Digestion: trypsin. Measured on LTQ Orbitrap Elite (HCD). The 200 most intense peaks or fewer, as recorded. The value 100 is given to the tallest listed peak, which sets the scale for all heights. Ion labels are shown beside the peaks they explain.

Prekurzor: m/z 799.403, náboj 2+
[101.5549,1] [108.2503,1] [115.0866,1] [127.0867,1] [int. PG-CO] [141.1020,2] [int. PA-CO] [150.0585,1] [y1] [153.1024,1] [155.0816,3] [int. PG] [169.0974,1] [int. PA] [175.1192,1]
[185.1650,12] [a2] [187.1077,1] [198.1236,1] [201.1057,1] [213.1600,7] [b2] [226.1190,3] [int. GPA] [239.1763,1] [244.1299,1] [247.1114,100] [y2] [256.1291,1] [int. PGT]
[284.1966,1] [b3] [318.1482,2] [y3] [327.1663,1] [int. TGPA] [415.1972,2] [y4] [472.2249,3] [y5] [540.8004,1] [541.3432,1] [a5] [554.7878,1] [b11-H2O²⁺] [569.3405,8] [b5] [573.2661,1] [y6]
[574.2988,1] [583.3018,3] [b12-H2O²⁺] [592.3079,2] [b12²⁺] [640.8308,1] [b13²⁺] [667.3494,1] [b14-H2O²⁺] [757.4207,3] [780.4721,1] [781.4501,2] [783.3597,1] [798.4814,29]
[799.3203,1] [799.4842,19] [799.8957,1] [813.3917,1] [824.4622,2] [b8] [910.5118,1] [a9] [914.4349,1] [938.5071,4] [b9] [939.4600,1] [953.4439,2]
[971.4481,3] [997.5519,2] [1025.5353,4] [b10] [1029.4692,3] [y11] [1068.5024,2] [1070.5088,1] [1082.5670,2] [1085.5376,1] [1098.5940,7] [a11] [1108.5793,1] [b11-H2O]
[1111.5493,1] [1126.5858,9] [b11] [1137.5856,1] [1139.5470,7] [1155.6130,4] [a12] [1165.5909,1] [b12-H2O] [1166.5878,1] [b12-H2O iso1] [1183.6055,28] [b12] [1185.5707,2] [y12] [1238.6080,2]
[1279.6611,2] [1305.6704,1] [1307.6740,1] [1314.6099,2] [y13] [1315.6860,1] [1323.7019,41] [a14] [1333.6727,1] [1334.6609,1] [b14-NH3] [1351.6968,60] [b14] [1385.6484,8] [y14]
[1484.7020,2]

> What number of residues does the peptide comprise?
16 residues.

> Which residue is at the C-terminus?
The residue is methionine (M).

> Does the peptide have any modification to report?
The answer is no.

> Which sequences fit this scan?
* IVAERPGTNSTGPAPM, 99%

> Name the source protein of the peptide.
Transcription intermediary factor 1-beta (TRIM28, Q13263), residues 408 to 423.